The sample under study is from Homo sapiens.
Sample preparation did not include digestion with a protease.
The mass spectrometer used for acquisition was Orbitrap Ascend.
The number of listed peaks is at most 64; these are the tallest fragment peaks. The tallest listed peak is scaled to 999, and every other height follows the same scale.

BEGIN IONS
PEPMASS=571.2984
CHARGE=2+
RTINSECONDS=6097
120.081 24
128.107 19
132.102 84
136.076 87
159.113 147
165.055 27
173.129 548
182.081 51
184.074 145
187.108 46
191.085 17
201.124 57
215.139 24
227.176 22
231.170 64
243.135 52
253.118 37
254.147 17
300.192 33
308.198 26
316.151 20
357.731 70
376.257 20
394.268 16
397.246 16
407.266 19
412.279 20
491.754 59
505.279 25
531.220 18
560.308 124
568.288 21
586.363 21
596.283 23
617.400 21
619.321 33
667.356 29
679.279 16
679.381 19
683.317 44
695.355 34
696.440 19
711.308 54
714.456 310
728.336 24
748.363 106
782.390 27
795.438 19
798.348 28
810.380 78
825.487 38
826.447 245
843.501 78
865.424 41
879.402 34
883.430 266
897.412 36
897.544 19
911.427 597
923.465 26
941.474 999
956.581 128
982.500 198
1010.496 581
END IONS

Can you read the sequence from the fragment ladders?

The uncharged mass of the precursor at m/z 571.2984 (2+) is 1140.582 Da.

Here is the y series, read from the C-terminus and starting from water plus a proton (19.018):
y1 132.102: +113.084 = L/I
y2 231.170: +99.068 = V
y? 679.381: +448.211 = a gap that this step does not resolve
y? 826.447: +147.066 = F
y? 941.474: +115.027 = D
Step from the final y ion to the whole peptide (MH+): 200.12 = maybe L/I + S, or T + V; order not shown

Beginning at a proton (1.007), read the b ions from the N-terminus:
b2 201.124: +200.117 = maybe L/I + S, or T + V; order not shown
b3 316.151: +115.027 = D
b5 619.321: +303.170 = maybe F + R; order not shown
b6 748.363: +129.042 = E
b7 911.427: +163.064 = Y
b8 1010.496: +99.069 = V
Step from the last b ion to MH+ less water: 113.08 = L/I

b 619.321 plus y 679.381 differs from the neutral mass plus two protons by 156.11 = R

Sequence with mass gaps: [200.117]DFREYVL. Read L as L or I.

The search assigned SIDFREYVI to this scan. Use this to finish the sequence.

200.117 = SI (calculated 200.116)
Its calculated mass is 1140.582 Da, and the precursor gives 1140.582.

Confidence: high, 99%
Peak identities: 120.081 = Imm-F | 132.102 = y1 | 136.076 = Imm-Y | 173.129 = a2 | 201.124 = b2 | 231.170 = y2 | 316.151 = b3 | 596.283 = internal FREY | 619.321 = b5 | 679.381 = y5 | 748.363 = b6 | 826.447 = y6 | 883.430 = a7 | 911.427 = b7 | 923.465 = y7-H2O | 941.474 = y7 | 982.500 = a8 | 1010.496 = b8